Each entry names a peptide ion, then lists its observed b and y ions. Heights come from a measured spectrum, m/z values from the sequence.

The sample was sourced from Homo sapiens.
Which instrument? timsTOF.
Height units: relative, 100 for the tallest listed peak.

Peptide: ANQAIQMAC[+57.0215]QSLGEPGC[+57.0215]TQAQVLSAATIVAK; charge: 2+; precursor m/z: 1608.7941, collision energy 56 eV
317.2183|100 [y3]
498.2671|36 [b5]
602.3872|86 [y6]
626.3256|65 [b6]
760.4564|47 [y8]
828.4033|70 [b8]
873.5404|31 [y9]
988.4339|45 [b9]
1171.7045|27 [y12]
1316.6085|20 [b12]
1373.6300|26 [b13]
1502.6726|51 [b14]

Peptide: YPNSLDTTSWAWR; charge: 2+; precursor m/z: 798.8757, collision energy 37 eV
261.1234|52 [b2]
361.1983|100 [y2]
375.1663|48 [b3]
432.2354|39 [y3]
462.1983|44 [b4]
575.2824|39 [b5]
690.3093|57 [b6]
705.3467|53 [y5]
791.3570|67 [b7]
806.3944|42 [y6]
907.4421|53 [y7]
979.4367|24 [b9]
1022.4690|28 [y8]
1135.5531|30 [y9]
1222.5851|29 [y10]
1336.6281|48 [y11]

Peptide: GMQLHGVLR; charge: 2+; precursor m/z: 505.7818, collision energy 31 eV
288.2030|6 [y2]
317.1278|44 [b3]
387.2714|6 [y3]
430.2119|10 [b4]
444.2929|100 [y4]
567.2708|15 [b5]
581.3518|39 [y5]
624.2922|16 [b6]
694.4359|59 [y6]
723.3607|7 [b7]
822.4944|20 [y7]
836.4447|6 [b8]

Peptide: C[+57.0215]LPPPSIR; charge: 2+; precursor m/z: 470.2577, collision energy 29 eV
274.1220|82 [b2]
288.2030|81 [y2]
375.2350|55 [y3]
472.2878|88 [y4]
565.2803|100 [b5]
569.3406|38 [y5]
652.3123|58 [b6]
666.3933|96 [y6]
765.3964|28 [b7]